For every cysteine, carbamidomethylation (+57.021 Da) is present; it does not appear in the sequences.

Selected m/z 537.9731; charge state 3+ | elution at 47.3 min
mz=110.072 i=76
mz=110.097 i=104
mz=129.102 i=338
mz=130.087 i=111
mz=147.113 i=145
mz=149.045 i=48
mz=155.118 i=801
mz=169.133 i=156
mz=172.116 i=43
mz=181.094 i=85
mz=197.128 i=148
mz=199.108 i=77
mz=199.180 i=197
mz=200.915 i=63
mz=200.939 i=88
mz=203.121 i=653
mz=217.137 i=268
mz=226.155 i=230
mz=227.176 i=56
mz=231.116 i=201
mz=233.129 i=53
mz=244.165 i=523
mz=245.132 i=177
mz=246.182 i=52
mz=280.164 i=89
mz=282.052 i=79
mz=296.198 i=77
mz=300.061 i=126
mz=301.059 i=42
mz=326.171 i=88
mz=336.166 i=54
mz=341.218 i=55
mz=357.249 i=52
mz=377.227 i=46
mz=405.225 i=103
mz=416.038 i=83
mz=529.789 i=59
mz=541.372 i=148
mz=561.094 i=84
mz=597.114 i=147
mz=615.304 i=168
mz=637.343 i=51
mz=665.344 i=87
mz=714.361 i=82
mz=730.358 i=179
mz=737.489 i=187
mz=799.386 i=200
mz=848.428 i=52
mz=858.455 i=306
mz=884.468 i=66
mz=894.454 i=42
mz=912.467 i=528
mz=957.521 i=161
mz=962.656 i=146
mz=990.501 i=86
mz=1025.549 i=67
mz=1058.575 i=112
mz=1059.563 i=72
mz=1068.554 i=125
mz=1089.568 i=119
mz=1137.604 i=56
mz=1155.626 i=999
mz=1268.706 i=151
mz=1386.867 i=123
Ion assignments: 147.113 y1 +K; 244.165 y2 +P; 357.249 y3 +L; 730.358 y6 +DEE; 858.455 y7 +K; 957.521 y8 +V; 1058.575 y9 +T; 529.789 y9++; 1155.626 y10 +P; 1268.706 y11 +L; 231.116 b2 +VM; 129.102 y1-H2O; 130.087 y1-NH3; 226.155 y2-H2O; 1137.604 y10-H2O; 203.121 a2
Interpretation: VMILPTVKDEELPK
Estimated confidence: 99%
Alternatives: none
Modified residues: none; Monoisotopic mass: 1610.8953 Da; Error: +1.3 ppm; Share of listed intensity explained: 42%; Cleavages seen: 10 of 13; From protein: 1-Cys peroxiredoxin (551975, A0A7M6UVD3); Species: Apis mellifera; Observed mass: 1610.897 Da

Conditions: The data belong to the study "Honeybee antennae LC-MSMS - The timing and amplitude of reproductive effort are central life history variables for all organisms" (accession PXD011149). The material is from Apis mellifera. The protein sample was treated with trypsin for digestion. Instrument = Q Exactive.